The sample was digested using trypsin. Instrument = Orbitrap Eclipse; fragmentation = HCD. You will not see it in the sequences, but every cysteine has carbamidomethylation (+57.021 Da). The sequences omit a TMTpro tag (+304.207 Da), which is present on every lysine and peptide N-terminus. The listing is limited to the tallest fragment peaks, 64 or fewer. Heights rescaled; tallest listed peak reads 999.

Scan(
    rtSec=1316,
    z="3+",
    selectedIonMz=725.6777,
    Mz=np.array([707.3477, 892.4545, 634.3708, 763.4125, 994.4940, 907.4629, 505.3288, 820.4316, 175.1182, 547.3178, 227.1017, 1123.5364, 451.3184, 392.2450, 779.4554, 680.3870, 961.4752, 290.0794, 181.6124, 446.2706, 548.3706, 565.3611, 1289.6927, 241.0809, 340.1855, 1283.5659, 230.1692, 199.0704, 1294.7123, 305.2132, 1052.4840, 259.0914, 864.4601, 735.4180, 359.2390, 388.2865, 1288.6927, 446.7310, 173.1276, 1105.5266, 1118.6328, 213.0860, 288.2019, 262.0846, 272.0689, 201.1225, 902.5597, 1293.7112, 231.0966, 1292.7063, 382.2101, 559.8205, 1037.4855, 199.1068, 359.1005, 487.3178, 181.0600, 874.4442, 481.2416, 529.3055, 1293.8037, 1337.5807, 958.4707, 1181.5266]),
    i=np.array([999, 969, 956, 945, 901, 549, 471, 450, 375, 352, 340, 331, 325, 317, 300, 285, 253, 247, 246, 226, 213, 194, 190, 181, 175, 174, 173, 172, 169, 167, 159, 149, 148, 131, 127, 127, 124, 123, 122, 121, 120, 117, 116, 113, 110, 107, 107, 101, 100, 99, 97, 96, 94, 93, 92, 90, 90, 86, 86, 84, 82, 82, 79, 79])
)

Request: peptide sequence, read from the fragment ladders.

For precursor m/z 725.6777 and charge 3+: neutral mass 2174.011 Da.

y ladder, starting at 19.018 for water plus a proton, read from the C-terminus:
y1 175.1182: +156.1004 = R
y2 288.2019: +113.0837 = L/I
y3 359.2390: +71.0371 = A
y4 446.2706: +87.0316 = S
y5 547.3178: +101.0472 = T
y6 707.3477: +160.0299 = C(+57.02)
y7 820.4316: +113.0839 = L/I
y8 907.4629: +87.0313 = S
y9 994.4940: +87.0311 = S
y10 1123.5364: +129.0424 = E
y11 1283.5659: +160.0295 = C(+57.02)
Difference between MH+ and the last y ion: 891.45 = unidentified residues

b ions in order from the N-terminus, measured from a proton (1.007):
b1 392.2450: +391.2377 = S with the terminal +304.21
b2 505.3288: +113.0838 = L/I
b3 634.3708: +129.0420 = E
b4 763.4125: +129.0417 = E
b5 892.4545: +129.0420 = E
b6 1052.4840: +160.0295 = C(+57.02)
b7 1181.5266: +129.0426 = E

Peptide match SLEEECESSLCTSALR; calc. mass 2174.016 Da. Caveat: nothing in these steps tells L from I.

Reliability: secure
Explained peaks:
| m/z | ion |
|---|---|
| 707.3477 | y6 |
| 892.4545 | b5 |
| 634.3708 | b3 |
| 763.4125 | b4 |
| 994.4940 | y9 |
| 907.4629 | y8 |
| 505.3288 | b2 |
| 820.4316 | y7 |
| 175.1182 | y1 |
| 547.3178 | y5 |
| 1123.5364 | y10 |
| 392.2450 | b1 |
| 290.0794 | int(EC) |
| 446.2706 | y4 |
| 241.0809 | int(EE-H2O) |
| 1283.5659 | y11 |
| 305.2132 | whole tag |
| 1052.4840 | b6 |
| 259.0914 | int(EE) |
| 864.4601 | a5 |
| 735.4180 | a4 |
| 359.2390 | y3 |
| 173.1276 | int(SL-CO) |
| 1105.5266 | y10-H2O |
| 288.2019 | y2 |
| 262.0846 | int(CT) |
| 272.0689 | int(EC-H2O) |
| 201.1225 | int(SL) |
| 231.0966 | int(EE-CO) |
| 487.3178 | b2-H2O |
| 874.4442 | b5-H2O |
| 529.3055 | y5-H2O |
| 1337.5807 | b9-H2O |
| 1181.5266 | b7 |